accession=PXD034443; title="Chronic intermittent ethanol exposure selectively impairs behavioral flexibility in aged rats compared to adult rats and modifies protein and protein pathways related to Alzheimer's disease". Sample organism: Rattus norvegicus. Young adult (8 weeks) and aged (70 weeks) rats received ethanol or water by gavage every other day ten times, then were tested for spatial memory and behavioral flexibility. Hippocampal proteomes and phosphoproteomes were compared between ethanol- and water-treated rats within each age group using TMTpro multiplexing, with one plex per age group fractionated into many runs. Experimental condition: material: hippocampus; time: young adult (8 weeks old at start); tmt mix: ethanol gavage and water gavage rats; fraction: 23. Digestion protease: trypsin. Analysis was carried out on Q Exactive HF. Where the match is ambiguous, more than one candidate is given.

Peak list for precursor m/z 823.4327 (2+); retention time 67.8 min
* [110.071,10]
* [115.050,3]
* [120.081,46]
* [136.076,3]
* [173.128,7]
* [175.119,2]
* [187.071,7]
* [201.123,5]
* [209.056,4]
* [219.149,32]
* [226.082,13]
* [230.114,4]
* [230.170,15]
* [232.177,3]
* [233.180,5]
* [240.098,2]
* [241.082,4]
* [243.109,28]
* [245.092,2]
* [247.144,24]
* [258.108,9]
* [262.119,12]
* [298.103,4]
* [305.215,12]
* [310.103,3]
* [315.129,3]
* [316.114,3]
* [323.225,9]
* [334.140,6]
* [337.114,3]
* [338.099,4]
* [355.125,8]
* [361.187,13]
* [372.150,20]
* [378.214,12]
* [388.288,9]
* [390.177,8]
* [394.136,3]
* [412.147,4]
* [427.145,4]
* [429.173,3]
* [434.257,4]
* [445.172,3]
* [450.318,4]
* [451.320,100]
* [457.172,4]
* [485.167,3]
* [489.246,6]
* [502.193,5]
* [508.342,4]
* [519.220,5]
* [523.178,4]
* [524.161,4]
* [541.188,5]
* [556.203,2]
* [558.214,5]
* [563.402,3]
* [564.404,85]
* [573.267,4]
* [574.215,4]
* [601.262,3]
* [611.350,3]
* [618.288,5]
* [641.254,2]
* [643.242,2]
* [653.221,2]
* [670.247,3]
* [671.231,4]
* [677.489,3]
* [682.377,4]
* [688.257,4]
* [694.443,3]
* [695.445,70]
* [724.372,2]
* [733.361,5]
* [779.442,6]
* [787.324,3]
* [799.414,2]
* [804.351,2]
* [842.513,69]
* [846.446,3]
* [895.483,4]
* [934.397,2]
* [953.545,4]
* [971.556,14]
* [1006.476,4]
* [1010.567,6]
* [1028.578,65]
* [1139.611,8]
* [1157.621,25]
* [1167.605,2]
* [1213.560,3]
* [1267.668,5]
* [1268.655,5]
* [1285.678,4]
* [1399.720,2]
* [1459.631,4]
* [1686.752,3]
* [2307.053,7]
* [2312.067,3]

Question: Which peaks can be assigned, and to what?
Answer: 451.320 (y1), 564.404 (y2), 695.445 (y3), 842.513 (y4), 971.556 (y5), 1028.578 (y6), 1157.621 (y7), 1285.678 (y8), 1399.720 (y9), 247.144 (b2), 361.187 (b3), 489.246 (b4), 618.288 (b5), 804.351 (b7), 953.545 (y5-H2O), 1010.567 (y6-H2O), 1139.611 (y7-H2O), 1267.668 (y8-H2O), 1268.655 (y8-NH3), 601.262 (b5-NH3), 787.324 (b7-NH3), 934.397 (b8-NH3), 219.149 (a2), 187.071 (internal-EG), 230.114 (internal-QE-CO), 240.098 (internal-QE-H2O), 243.109 (internal-NQ), 258.108 (internal-QE), 262.119 (internal-FN), 298.103 (internal-EGE-H2O), 315.129 (internal-QEG), 316.114 (internal-EGE), 334.140 (internal-GEF), 372.150 (internal-NQE), 390.177 (internal-FNQ), 429.173 (internal-NQEG), 519.220 (internal-FNQE), 120.081 (imm(F)), 305.215 (whole tag)

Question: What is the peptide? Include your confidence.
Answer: VFNQEGEFMLK(tmtpro)
Confidence: very high
Competing matches: nothing close

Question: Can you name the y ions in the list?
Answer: y1, y2, y3, y4, y5, y6, y7, y8 and y9.

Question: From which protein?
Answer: Tripartite motif-containing protein 2 (Trim2, D3ZQG6), residues 648 to 658.